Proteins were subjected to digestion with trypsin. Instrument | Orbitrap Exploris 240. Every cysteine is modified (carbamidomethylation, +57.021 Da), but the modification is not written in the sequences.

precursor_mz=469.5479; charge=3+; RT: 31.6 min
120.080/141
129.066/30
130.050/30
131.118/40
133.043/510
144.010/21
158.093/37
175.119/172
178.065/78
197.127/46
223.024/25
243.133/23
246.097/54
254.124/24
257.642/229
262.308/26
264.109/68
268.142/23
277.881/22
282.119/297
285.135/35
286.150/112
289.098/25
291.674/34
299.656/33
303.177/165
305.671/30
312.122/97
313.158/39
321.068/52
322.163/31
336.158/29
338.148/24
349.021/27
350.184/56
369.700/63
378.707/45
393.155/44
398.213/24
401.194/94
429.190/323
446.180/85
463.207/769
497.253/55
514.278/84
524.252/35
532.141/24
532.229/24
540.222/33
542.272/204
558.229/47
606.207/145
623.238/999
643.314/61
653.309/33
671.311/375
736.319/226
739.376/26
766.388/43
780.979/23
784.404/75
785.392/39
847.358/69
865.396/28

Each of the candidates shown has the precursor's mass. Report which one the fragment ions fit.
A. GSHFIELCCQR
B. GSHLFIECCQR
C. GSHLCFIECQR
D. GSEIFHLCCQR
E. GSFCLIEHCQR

Answer: A

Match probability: 99%
Labelled peaks: 623.238 -> y4 | 463.207 -> y3 | 133.043 -> imm C(cam) | 671.311 -> b6 | 429.190 -> b4 | 282.119 -> b3 | 736.319 -> y5 | 542.272 -> b5 | 175.119 -> y1 | 303.177 -> y2 | 606.207 -> y4-17 | 120.080 -> imm F | 286.150 -> y2-17 | 312.122 -> y4^2+ | 401.194 -> a4 | 446.180 -> y3-17 | 514.278 -> a5 | 784.404 -> b7 | 847.358 -> y6-18 | 264.109 -> b3-18 | 321.068 -> int(CC) | 766.388 -> b7-18 | 158.093 -> y1-17 | 285.135 -> int(HF) | 653.309 -> b6-18 | 336.158 -> b6^2+ | 289.098 -> int(CQ) | 254.124 -> a3 | 243.133 -> int(IE)